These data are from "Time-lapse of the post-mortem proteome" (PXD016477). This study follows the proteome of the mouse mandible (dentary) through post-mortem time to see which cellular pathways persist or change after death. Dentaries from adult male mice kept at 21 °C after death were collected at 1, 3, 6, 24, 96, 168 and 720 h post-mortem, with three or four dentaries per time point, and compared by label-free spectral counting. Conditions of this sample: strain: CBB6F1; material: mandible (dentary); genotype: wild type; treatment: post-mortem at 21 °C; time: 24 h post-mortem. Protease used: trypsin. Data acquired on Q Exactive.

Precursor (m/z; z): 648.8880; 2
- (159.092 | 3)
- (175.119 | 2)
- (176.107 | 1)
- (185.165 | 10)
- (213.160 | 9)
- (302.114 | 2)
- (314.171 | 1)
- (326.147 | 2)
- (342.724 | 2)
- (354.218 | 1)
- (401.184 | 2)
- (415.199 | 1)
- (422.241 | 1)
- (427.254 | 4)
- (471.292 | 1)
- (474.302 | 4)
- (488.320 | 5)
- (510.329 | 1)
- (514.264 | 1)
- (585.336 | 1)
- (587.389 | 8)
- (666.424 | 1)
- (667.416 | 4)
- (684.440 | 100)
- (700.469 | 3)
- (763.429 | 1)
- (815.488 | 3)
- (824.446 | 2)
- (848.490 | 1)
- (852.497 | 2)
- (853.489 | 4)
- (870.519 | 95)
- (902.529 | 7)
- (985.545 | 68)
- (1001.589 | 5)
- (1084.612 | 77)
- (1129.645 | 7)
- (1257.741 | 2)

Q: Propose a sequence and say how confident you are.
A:
#1 LVVDWPVTLVR, probability 99%

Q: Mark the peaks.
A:
- 159.092: immonium W
- 175.119: y(1)
- 185.165: a(2)
- 213.160: b(2)
- 302.114: internal-DW
- 314.171: internal-VVD
- 342.724: y(6)(2+)
- 401.184: internal-VDW
- 427.254: b(4)
- 471.292: y(4)-NH3
- 488.320: y(4)
- 510.329: internal-PVTLV
- 587.389: y(5)
- 666.424: y(6)-H2O
- 667.416: y(6)-NH3
- 684.440: y(6)
- 853.489: y(7)-NH3
- 870.519: y(7)
- 985.545: y(8)
- 1084.612: y(9)

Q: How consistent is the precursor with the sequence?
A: m/z (calc) = 648.8874; error = +1.0 ppm.